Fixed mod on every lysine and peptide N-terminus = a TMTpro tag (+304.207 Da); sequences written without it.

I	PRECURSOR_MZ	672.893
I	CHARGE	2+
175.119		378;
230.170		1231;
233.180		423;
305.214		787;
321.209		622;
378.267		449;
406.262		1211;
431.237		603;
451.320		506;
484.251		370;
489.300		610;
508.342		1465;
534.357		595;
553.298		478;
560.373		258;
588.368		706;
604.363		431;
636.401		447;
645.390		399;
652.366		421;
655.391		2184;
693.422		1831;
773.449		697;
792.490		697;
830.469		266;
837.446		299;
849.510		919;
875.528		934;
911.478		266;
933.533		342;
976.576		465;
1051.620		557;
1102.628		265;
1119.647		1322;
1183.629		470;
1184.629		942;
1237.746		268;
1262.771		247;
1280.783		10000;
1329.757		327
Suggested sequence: TM(ox)VGQGK
Chance of being right: 0.99
Elemental formula: C45[13C]14H103N11[15N]4O17S
Calculated monoisotopic mass: 1343.7728 Da
Share of listed intensity explained: 34%
Bonds covered: 6 of 6
Neutral mass: 1343.771 Da
Ion assignments: 305.214 = tag ion | 378.267 = a_1 | 406.262 = b_1 | 451.320 = y_1 | 489.300 = b_2-CH4SO | 508.342 = y_2 | 553.298 = b_2 | 588.368 = b_3-CH4SO | 636.401 = y_3 | 645.390 = b_4-CH4SO | 652.366 = b_3 | 693.422 = y_4 | 773.449 = b_5-CH4SO | 792.490 = y_5 | 830.469 = b_6-CH4SO | 837.446 = b_5 | 875.528 = y_6-CH4SO

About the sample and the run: Species sampled: Mus musculus. enzyme=trypsin. MS instrument: Orbitrap Fusion Lumos.